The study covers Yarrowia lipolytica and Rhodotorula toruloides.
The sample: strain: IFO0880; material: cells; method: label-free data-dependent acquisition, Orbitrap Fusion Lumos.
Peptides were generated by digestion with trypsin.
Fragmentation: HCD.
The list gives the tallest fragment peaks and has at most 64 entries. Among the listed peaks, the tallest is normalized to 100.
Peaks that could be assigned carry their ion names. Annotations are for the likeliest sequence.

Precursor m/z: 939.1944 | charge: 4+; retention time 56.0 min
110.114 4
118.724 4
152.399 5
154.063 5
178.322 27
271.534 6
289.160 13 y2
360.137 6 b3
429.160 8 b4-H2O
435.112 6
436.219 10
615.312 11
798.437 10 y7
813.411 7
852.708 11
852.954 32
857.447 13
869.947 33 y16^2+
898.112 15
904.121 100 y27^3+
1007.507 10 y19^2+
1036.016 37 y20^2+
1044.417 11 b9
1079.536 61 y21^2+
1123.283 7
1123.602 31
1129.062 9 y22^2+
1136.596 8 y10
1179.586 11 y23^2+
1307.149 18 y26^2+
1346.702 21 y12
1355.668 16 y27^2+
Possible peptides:
1. ETESPSYSYPPSATVSGSSTPASHPLSHNPLAIDNR [0.90]
Modified residues: none
Molecular formula: C161H245N45O59
Explained intensity: 66%
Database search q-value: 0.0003
Protein match: Proteophosphoglycan ppg4 (FGENESH: predicted gene_6.270, A0A0K3CFY7)
Residues: 249-284
Neutral mass: 3752.748 Da
Residues whose order the peaks leave open: E1-E3, S4-Y9, P11-A13, S18-T20, P21-H24, P25-L26, S27-N29, P30-D34, N35-R36